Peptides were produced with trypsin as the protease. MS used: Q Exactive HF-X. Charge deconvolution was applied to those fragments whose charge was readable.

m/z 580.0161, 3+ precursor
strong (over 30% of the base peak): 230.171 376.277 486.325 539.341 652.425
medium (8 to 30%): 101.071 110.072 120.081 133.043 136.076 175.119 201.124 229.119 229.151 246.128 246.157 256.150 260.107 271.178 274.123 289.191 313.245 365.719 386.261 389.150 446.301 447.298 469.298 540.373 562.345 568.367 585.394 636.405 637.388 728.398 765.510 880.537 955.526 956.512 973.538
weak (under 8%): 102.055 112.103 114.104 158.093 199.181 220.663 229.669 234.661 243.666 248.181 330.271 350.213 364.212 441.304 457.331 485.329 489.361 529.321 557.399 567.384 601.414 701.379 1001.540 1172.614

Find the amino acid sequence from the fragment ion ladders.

The neutral mass of the precursor (m/z 580.0161, 3+) is 1737.026 Da.

y series, C-terminal end first, starting from the mass of water plus a proton (19.018):
y1 376.277: +357.259 = K(+229.16)
y2 539.341: +163.064 = Y
y3 652.425: +113.084 = L/I
y4 765.510: +113.085 = L/I
y5 880.537: +115.027 = D
MH+ minus the last y ion: 857.50 = an unassigned stretch

The b-ion series, read from the N-terminus, with a start of 1.007 (one proton):
b2 486.325: +485.318 = tentatively K(+229.16) + Q, order unknown
b3 585.394: +99.069 = V
b? 973.538: +388.144 = an unassigned stretch

Between the cleavages of b 585.394 and y 880.537, by the precursor mass: 273.11 = tentatively C(+57.02) + L/I, or S + W, order unknown

Sequence with mass gaps: [485.318]V[273.11]DLLYK(tmt). Each L may be isoleucine.

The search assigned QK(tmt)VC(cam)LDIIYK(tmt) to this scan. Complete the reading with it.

485.318: QK(tmt), 485.316 by calculation
273.11: C(cam)L, 273.115 by calculation
The peptide's calculated mass is 1737.026 Da.

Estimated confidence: 99%
Fragment matches:
a1	101.071
imm. C(cam)	133.043
imm. Y	136.076
int(LD-CO)	201.124
int(LD)	229.119
tag ion	230.171
b2-H2O++	234.661
b2++	243.666
int(C(cam)L-CO)	246.128
int(VC(cam))	260.107
int(C(cam)L)	274.123
b4-H2O++	364.212
y1	376.277
int(C(cam)LD)	389.150
b2-NH3	469.298
b2	486.325
y2	539.341
a3	557.399
b3-H2O	567.384
b3-NH3	568.367
b3	585.394
y3	652.425
b4-NH3	728.398
y4	765.510
y5	880.537
b6-H2O	955.526
b6-NH3	956.512
b6	973.538